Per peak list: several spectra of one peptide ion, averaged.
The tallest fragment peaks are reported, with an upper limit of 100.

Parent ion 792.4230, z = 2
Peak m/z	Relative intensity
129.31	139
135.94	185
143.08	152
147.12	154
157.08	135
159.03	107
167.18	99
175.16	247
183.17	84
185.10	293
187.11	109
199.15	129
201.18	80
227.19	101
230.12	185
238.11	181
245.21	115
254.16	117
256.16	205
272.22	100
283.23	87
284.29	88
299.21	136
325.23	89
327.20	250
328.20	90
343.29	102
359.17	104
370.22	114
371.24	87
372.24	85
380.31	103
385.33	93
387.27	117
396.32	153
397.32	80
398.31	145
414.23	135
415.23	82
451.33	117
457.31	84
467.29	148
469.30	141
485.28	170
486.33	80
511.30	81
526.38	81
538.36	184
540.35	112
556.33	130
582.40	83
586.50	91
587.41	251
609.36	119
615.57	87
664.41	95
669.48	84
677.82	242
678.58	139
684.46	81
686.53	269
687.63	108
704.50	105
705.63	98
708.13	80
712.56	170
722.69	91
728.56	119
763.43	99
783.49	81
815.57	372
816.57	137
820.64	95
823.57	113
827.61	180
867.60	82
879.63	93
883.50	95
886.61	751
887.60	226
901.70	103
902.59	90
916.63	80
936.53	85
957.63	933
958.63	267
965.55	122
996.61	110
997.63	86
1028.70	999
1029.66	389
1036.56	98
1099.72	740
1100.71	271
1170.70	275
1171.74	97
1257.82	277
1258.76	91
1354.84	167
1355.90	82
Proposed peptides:
* AASPSAAAAAEVAELVR 99%
Formula: C67H114N20O24
Calculated monoisotopic mass: 1582.8315 Da
Cleavages seen: 13 of 16
Matched peaks: 175.16: y1; 387.27: y3; 587.41: y5; 686.53: y6; 815.57: y7; 886.61: y8; 957.63: y9; 1028.70: y10; 1099.72: y11; 1170.70: y12; 1257.82: y13; 1354.84: y14; 143.08: b2; 230.12: b3; 327.20: b4; 414.23: b5; 485.28: b6; 556.33: b7; 396.32: b5-H2O; 467.29: b6-H2O; 538.36: b7-H2O; 609.36: b8-H2O; 299.21: a4; 457.31: a6; 783.49: parent-H2O²⁺; 687.63: y6 M+1; 816.57: y7 M+1; 887.60: y8 M+1; 958.63: y9 M+1; 1029.66: y10 M+1; 1100.71: y11 M+1; 1171.74: y12 M+1; 1258.76: y13 M+1; 1355.90: y14 M+1

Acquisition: The sample was taken from Zea mays. Fragmentation by HCD. Fragment m/z values are accurate only to about 0.5.